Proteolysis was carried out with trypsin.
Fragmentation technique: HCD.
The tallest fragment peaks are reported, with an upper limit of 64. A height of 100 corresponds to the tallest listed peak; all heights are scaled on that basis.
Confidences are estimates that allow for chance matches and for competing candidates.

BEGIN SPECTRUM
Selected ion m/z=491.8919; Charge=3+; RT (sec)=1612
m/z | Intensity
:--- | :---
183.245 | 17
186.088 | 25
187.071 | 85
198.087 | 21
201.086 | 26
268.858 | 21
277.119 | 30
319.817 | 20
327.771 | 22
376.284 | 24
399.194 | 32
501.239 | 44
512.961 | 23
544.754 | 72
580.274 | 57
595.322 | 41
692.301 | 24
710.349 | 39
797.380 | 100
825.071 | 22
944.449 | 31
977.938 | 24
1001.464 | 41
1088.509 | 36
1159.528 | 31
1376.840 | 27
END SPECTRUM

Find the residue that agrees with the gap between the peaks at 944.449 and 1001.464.
Between the peaks lies a gap of 57.015, matching glycine (G), for which the residue mass is 57.021.

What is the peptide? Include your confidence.
1. GAGEASGFSDEKYR	0.99

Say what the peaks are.
595.322 (y4); 710.349 (y5); 797.380 (y6); 399.194 (y6++); 944.449 (y7); 1001.464 (y8); 501.239 (y8++); 1088.509 (y9); 544.754 (y9++); 580.274 (y10++); 186.088 (b3); 187.071 (int. GE); 201.086 (int. EA)

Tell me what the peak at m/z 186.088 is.
m/z 186.088: b3, the first 3 residues (GAG), charge 1+.